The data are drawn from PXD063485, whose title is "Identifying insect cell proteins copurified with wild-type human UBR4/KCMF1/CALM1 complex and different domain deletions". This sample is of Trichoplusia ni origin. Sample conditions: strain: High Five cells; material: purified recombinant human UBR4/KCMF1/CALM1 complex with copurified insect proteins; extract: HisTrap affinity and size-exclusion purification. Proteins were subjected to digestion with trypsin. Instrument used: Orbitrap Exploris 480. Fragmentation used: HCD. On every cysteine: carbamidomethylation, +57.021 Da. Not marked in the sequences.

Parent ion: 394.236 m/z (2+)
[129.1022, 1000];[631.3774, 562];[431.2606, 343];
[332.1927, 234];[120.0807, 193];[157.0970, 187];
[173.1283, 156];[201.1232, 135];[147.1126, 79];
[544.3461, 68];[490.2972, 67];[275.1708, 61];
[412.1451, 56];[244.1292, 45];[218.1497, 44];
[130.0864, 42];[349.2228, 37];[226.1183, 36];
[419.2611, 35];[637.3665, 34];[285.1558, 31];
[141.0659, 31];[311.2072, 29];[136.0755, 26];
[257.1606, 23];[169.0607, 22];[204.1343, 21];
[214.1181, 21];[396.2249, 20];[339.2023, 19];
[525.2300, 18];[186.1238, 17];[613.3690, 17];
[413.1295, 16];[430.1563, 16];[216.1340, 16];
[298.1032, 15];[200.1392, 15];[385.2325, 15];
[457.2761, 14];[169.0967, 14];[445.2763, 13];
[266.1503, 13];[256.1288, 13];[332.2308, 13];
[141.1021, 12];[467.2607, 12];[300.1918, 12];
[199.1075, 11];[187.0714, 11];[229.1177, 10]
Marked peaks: 129.1022 = a2, 130.0864 = y1-17, 147.1126 = y1, 157.0970 = b2, 200.1392 = y2-18, 201.1232 = y2-17, 214.1181 = int VGG, 216.1340 = y5^2, 218.1497 = y2, 226.1183 = b3-18, 244.1292 = b3, 257.1606 = y3-18, 275.1708 = y3, 285.1558 = int VGGA, 300.1918 = int VSI, 332.1927 = y4, 339.2023 = b4-18, 385.2325 = prec-18^2, 431.2606 = y5, 544.3461 = y6, 613.3690 = y7-18, 631.3774 = y7
Plausible peptides:
- GVSIVGGAK [99%]
Modified residues: none
Chemical formula: C34H62N10O11
Matched intensity: 76%
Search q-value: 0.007
Source protein: Perilipin-4-like isoform X1 (LOC113502218, A0A7E5WFK9)
Organism: Trichoplusia ni
Neutral mass: 786.457 Da
Residues the ladder does not order: G1-V2